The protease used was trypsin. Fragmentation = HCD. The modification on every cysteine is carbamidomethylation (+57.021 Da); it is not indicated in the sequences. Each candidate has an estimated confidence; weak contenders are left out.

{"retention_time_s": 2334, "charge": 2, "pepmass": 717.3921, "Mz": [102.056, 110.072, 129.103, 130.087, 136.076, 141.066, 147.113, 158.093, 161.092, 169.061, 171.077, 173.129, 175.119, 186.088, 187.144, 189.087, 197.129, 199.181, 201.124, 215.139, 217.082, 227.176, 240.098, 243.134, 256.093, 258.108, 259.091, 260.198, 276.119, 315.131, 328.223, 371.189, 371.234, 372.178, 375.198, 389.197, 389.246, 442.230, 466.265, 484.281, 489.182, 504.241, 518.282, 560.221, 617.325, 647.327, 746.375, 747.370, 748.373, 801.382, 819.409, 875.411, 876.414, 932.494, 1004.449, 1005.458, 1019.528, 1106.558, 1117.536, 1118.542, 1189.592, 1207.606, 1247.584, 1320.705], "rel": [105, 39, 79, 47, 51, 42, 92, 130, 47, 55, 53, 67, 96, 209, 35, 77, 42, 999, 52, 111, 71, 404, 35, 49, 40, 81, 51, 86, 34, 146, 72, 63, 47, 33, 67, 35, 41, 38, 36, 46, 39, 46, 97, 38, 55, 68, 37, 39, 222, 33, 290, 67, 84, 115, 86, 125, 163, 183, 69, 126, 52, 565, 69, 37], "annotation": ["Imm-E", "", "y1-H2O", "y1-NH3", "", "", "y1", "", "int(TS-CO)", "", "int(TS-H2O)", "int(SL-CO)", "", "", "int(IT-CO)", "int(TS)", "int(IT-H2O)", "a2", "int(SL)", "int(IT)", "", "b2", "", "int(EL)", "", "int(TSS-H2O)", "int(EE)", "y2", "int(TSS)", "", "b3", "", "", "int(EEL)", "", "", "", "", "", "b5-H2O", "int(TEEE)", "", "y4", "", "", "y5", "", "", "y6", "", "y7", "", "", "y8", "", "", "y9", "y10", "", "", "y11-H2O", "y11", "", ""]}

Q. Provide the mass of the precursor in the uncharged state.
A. 1432.770 Da, from (m/z − 1.00728) × 2.

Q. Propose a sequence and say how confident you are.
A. IITSSLATEEELK
Confidence in the match: firm

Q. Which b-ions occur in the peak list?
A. b2 and b3.

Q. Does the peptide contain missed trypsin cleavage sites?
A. It has none.